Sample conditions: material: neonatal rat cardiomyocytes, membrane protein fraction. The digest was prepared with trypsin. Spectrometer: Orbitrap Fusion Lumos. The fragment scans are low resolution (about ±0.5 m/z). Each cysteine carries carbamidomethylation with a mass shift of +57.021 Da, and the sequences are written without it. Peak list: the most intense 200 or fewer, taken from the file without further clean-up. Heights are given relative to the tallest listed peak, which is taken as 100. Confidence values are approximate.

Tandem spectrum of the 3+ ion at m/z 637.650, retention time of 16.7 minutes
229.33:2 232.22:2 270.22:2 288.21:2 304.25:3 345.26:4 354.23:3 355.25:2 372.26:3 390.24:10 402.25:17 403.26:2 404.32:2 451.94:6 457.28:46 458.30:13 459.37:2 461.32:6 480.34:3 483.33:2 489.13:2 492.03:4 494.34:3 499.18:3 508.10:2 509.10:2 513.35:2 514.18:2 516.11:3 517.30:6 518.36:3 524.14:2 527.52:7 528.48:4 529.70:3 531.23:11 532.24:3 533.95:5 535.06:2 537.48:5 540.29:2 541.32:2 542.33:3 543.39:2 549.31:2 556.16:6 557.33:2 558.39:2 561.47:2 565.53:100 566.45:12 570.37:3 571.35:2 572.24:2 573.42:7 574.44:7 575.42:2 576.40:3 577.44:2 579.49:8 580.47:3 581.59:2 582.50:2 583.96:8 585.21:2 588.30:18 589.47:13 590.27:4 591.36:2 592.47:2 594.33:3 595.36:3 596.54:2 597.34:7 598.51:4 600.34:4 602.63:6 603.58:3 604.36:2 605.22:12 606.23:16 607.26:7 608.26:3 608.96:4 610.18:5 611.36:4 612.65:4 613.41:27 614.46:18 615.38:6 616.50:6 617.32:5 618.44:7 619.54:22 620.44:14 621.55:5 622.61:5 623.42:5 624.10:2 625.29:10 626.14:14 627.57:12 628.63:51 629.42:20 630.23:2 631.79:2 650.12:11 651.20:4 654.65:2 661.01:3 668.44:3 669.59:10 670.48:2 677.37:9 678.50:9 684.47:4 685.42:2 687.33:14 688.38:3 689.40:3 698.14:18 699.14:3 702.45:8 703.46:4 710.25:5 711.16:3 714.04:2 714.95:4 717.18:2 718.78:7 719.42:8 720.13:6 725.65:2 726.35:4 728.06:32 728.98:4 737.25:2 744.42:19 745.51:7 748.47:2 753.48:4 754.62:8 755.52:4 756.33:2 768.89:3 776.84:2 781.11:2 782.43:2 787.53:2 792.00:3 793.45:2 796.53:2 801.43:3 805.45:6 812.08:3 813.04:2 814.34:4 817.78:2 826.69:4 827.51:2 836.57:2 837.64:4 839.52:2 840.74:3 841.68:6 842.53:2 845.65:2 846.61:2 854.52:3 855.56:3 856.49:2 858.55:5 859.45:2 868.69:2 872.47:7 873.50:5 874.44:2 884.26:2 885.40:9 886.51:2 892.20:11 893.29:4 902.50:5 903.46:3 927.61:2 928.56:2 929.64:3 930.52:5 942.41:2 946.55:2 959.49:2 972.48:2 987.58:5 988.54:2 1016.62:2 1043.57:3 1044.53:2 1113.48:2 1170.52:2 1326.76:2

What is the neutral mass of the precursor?
By the relation M = (m/z − 1.00728) × 3, M is 1909.928 Da.

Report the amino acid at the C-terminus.
Residue: arginine (R).

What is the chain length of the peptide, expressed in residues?
Number of residues: 21.

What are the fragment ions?
457.28 y4 | 458.30 y4 isotope | 517.30 b6 | 518.36 b6 isotope | 605.22 y13++ or b14-H2O++ | 613.41 y6 | 650.12 b15++ | 669.59 y14++ or b16-H2O++ | 678.50 b16++ | 698.14 y15++ | 702.45 b8 | 703.46 b8 isotope | 728.06 b17++ | 754.62 y16++ | 1113.48 b13

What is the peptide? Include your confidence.
GSSGDLGKPGEAGNAGVPGQR
Est. probability: 0.99

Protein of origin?
Collagen type V alpha 2 chain (Col5a2, A0ABK0LY08), residues 623 to 643.

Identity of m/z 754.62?
The ion y16++ gives the peak at m/z 754.62; it corresponds to the last 16 residues (LGKPGEAGNAGVPGQR), charge 2+.

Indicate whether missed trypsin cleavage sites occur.
It has none.